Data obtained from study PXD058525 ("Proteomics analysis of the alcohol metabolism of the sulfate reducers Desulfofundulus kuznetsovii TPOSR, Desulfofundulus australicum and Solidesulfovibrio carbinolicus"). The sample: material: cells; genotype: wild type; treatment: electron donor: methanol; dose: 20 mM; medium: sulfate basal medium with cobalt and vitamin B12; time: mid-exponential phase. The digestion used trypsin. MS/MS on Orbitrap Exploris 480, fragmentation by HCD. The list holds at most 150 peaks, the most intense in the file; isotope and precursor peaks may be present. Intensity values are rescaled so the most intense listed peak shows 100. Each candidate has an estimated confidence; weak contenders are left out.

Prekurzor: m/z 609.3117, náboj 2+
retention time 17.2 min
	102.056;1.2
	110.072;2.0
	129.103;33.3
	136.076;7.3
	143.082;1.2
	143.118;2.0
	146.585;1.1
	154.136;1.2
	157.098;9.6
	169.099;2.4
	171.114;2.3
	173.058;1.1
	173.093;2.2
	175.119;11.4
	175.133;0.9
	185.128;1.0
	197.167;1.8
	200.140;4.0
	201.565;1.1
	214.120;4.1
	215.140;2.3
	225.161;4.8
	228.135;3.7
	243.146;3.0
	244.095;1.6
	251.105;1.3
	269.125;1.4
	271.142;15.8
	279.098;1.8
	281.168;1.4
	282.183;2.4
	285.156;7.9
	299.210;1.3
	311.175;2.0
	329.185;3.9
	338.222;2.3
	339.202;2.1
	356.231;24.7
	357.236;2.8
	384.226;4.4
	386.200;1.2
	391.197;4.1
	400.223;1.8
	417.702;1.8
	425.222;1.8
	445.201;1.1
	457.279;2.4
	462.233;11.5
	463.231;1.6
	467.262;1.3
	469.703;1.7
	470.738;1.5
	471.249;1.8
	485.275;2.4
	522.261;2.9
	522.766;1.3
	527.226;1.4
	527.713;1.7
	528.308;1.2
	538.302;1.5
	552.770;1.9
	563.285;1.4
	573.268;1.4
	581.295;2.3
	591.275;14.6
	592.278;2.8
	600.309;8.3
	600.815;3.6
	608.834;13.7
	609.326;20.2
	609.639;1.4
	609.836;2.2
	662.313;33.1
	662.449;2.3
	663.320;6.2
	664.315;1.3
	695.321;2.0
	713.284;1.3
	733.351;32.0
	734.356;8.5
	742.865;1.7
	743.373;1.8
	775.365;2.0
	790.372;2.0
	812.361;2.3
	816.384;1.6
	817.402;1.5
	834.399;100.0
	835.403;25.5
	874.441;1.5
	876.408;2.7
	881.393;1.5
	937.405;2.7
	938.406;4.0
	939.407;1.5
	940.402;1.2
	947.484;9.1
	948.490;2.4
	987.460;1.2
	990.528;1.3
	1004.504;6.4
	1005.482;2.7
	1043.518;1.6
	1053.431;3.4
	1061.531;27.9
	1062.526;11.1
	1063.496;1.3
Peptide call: GVGGITAAEATDR
Reliability: 0.99
Elemental formula: C49H84N16O20 | Monoisotopic mass: 1216.6048 Da | Mass error: +3.3 ppm | Explained intensity: 74% | Source protein: Multifunctional fusion protein (nuoD, A0A4P6I389) | Neutral mass: 1216.609 Da | Order not shown by the fragments: G1-V2, T11-D12
Interpreted peaks: 834.399 -> y8, 129.103 -> a2, 662.313 -> y6, 733.351 -> y7, 1061.531 -> y11, 835.403 -> y8+i, 356.231 -> a5, 271.142 -> b4, 591.275 -> y5, 462.233 -> y4, 175.119 -> y1, 1062.526 -> y11+i, 157.098 -> b2, 947.484 -> y9, 734.356 -> y7+i, 600.309 -> precursor-H2O²⁺, 1004.504 -> y10, 663.320 -> y6+i, 384.226 -> b5, 391.197 -> y3, 214.120 -> b3, 329.185 -> int. GGIT, 228.135 -> int. GGI, 600.815 -> precursor-H2O²⁺+i, 243.146 -> a4, 522.261 -> y11-H2O²⁺, 592.278 -> y5+i, 357.236 -> a5+i, 485.275 -> b6, 948.490 -> y9+i, 457.279 -> a6, 171.114 -> int. GI, 215.140 -> int. IT, 173.093 -> int. TA, 143.118 -> int. GI-CO, 417.702 -> y8²⁺, 816.384 -> y8-H2O, 538.302 -> b7-H2O, 573.268 -> y5-H2O, 467.262 -> b6-H2O, 522.766 -> y11-H2O²⁺+i, 143.082 -> int. AA, 102.056 -> imm. E, 445.201 -> y4-NH3